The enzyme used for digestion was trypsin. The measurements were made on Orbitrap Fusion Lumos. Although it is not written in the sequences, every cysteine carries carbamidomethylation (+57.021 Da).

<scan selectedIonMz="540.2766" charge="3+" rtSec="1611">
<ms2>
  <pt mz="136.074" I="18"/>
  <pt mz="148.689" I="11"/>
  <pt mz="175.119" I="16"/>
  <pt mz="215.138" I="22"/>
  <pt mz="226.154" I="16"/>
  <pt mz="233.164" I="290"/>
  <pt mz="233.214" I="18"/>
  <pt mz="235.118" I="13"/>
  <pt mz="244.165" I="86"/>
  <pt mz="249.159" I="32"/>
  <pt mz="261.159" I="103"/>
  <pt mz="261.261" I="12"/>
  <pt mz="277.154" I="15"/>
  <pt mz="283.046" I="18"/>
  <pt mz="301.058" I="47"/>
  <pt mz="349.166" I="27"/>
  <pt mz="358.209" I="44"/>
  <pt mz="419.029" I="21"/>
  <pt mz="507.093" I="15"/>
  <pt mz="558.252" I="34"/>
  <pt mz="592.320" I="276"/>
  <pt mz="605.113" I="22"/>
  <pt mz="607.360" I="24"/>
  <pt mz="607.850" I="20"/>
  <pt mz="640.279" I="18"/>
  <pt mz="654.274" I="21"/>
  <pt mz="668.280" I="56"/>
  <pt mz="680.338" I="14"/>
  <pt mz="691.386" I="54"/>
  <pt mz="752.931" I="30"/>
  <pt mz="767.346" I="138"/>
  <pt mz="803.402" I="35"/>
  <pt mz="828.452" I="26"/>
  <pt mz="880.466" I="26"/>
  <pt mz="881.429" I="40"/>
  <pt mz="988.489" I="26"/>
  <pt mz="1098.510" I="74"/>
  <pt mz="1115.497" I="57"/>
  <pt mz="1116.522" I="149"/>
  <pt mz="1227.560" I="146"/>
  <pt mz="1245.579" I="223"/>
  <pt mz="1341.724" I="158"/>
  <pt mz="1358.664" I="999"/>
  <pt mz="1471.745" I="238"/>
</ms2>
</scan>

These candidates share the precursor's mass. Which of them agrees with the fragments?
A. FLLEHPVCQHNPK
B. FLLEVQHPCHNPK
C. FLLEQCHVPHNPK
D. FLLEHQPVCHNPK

Option: C; peptide: FLLEQCHVPHNPK. The counts of b and y ions that match are 7 for A, 7 for B, 11 for C and 7 for D.

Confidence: 0.99
Matched peaks:
  1358.664 y11
  233.164 a2
  592.320 y5
  1471.745 y12
  1245.579 y10
  1116.522 y9
  1227.560 y10-H2O
  261.159 b2
  244.165 y2
  691.386 y6
  358.209 y3
  828.452 y7
  988.489 y8
  226.154 y2-H2O
  235.118 internal PH